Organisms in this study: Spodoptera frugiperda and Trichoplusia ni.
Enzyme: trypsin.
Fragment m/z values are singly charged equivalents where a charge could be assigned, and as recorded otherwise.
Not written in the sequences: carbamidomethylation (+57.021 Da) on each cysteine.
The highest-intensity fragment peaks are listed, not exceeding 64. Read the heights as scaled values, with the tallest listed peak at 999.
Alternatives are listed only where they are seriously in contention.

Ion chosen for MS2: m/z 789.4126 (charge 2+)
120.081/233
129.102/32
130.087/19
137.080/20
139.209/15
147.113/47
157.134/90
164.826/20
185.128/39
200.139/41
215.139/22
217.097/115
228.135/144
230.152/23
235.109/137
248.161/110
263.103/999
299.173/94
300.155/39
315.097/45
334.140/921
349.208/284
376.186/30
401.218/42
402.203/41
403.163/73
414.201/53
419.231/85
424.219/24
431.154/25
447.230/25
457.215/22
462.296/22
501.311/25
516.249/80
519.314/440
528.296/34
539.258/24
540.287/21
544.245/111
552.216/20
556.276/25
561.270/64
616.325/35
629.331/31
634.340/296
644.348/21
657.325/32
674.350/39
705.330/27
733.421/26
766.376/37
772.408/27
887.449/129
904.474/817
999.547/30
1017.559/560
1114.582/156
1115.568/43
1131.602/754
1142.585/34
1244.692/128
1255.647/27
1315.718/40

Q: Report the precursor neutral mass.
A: A neutral mass of 1576.811 Da follows from (m/z − 1.00728) × 2.

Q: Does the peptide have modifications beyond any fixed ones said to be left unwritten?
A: No, there is none to report.

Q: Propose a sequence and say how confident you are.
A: FDALNLNGVDGLTTK [confident, 99%]

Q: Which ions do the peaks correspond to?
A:
- 147.113: y1
- 248.161: y2
- 349.208: y3
- 462.296: y4
- 519.314: y5
- 634.340: y6
- 904.474: y9
- 1017.559: y10
- 1131.602: y11
- 1244.692: y12
- 1315.718: y13
- 263.103: b2
- 334.140: b3
- 561.270: b5
- 674.350: b6
- 129.102: y1-H2O
- 130.087: y1-NH3
- 230.152: y2-H2O
- 616.325: y6-H2O
- 887.449: y9-NH3
- 999.547: y10-H2O
- 1114.582: y11-NH3
- 544.245: b5-NH3
- 657.325: b6-NH3
- 235.109: a2
- 157.134: int. AL-CO
- 185.128: int. AL
- 200.139: int. LN-CO
- 215.139: int. LT
- 228.135: int. LN
- 299.173: int. ALN
- 300.155: int. DAL
- 414.201: int. DALN
- 120.081: F immonium

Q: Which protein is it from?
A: Nuclear cap-binding protein subunit 3 (LOC113506120, A0A7E5WVB3, Trichoplusia ni), residues 98 to 112.

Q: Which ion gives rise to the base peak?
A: What appears at m/z 263.103 is b2, namely the first 2 residues (FD), charge 1+.

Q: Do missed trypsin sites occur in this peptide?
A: None.

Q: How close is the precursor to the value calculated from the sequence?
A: With a calculated m/z of 789.4121, the error comes to +0.6 ppm.